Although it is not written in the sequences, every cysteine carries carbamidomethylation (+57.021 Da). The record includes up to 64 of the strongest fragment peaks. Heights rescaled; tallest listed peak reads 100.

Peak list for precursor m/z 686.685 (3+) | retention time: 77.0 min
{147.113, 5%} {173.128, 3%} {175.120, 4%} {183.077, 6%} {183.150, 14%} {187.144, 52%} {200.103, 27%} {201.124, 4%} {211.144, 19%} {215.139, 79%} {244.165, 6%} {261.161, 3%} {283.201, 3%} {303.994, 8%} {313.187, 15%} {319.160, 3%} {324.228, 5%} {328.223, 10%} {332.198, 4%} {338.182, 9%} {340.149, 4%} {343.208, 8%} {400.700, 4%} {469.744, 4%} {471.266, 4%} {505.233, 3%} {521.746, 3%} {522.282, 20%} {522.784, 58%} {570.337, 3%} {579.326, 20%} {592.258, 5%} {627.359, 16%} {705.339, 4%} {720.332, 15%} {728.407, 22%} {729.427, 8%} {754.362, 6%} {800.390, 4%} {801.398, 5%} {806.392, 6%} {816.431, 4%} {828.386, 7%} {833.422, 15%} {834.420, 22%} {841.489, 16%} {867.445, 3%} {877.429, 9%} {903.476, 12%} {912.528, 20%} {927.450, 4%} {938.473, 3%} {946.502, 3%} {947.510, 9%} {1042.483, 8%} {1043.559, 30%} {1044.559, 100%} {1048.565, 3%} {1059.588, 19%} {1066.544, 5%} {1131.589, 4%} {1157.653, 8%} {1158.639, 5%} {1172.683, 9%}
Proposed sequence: LDRN(deam)GDGVVDISELQEGLK
How sure: toss-up
Labelled peaks:
{147.113, 5%}[y1] {173.128, 3%}[unknown] {175.120, 4%}[unknown] {183.077, 6%}[unknown] {183.150, 14%}[unknown] {187.144, 52%}[unknown] {200.103, 27%}[unknown] {201.124, 4%}[a2] {211.144, 19%}[unknown] {215.139, 79%}[unknown] {244.165, 6%}[unknown] {261.161, 3%}[unknown] {283.201, 3%}[unknown] {303.994, 8%}[unknown] {313.187, 15%}[unknown] {319.160, 3%}[unknown] {324.228, 5%}[unknown] {328.223, 10%}[unknown] {332.198, 4%}[unknown] {338.182, 9%}[unknown] {340.149, 4%}[unknown] {343.208, 8%}[unknown] {400.700, 4%}[unknown] {469.744, 4%}[unknown] {471.266, 4%}[unknown] {505.233, 3%}[unknown] {521.746, 3%}[b10²⁺] {522.282, 20%}[unknown] {522.784, 58%}[unknown] {570.337, 3%}[unknown] {579.326, 20%}[unknown] {592.258, 5%}[unknown] {627.359, 16%}[unknown] {705.339, 4%}[unknown] {720.332, 15%}[unknown] {728.407, 22%}[unknown] {729.427, 8%}[unknown] {754.362, 6%}[unknown] {800.390, 4%}[a8] {801.398, 5%}[unknown] {806.392, 6%}[unknown] {816.431, 4%}[y7] {828.386, 7%}[b8] {833.422, 15%}[unknown] {834.420, 22%}[unknown] {841.489, 16%}[unknown] {867.445, 3%}[unknown] {877.429, 9%}[unknown] {903.476, 12%}[y8] {912.528, 20%}[unknown] {927.450, 4%}[b9] {938.473, 3%}[unknown] {946.502, 3%}[unknown] {947.510, 9%}[unknown] {1042.483, 8%}[b10] {1043.559, 30%}[unknown] {1044.559, 100%}[unknown] {1048.565, 3%}[unknown] {1059.588, 19%}[unknown] {1066.544, 5%}[unknown] {1131.589, 4%}[y10] {1157.653, 8%}[unknown] {1158.639, 5%}[unknown] {1172.683, 9%}[unknown]

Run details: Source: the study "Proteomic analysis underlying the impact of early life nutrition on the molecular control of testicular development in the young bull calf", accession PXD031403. Taxon: Bos taurus. Sample details: material: testes parenchyma. Proteins were digested with trypsin. Instrument and fragmentation method: Q Exactive, HCD.